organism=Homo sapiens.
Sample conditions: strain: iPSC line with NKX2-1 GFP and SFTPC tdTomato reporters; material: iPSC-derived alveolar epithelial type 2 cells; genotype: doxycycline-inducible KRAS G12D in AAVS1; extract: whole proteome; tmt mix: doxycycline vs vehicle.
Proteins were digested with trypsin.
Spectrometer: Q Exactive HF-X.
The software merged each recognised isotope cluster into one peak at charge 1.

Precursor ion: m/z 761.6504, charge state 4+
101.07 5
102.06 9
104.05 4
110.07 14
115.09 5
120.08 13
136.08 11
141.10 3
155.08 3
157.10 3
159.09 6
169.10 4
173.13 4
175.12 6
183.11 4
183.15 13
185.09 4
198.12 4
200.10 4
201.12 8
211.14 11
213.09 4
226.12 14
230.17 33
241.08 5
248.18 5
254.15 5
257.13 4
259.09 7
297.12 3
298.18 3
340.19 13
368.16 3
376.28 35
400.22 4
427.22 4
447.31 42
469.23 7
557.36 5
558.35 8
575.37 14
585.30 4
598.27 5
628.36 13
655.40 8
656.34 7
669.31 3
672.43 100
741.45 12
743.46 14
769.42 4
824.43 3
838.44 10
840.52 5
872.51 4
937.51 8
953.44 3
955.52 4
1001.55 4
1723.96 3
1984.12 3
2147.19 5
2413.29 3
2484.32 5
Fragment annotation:
mz,ion
376.28,y1
447.31,y2
575.37,y3
672.43,y4
743.46,y5
872.51,y6
1001.55,y7
201.12,b2
400.22,b4
585.30,b6
656.34,b7
769.42,b8
955.52,b10
557.36,y3-H2O
558.35,y3-NH3
655.40,y4-NH3
183.11,b2-H2O
254.15,b3-H2O
838.44,b9-H2O
937.51,b10-H2O
173.13,a2
141.10,int(AP-CO)
157.10,int(VG)
169.10,int(AP)
183.15,int(PL-CO)
185.09,int(SP)
198.12,int(PQ-CO)
200.10,int(AQ)
211.14,int(PL)
226.12,int(PQ)
241.08,int(EE-H2O)
257.13,int(AQG)
259.09,int(EE)
298.18,int(SPL)
340.19,int(PLE)
427.22,int(SPLE)
469.23,int(PLEE)
598.27,int(PLEEE)
669.31,int(PLEEEA)
101.07,imm. Q
102.06,imm. E
104.05,imm. M
230.17,whole tag
Proposed sequence: LSAQGQAISVVGSLSSMSPLEEEAPQAK(tmt)
Match confidence: 0.90
Modified residues: a TMT 6/10/11-plex tag on K28; Chemical formula: C127[13C]4H220N33[15N]O46S; Precursor error: -0.7 ppm; Bond coverage: 13 of 27; Species: Homo sapiens; Neutral mass: 3042.572 Da; Residues whose order the peaks leave open: L1-S2, A3-Q4, G5-Q6, S9-V10, V11-E21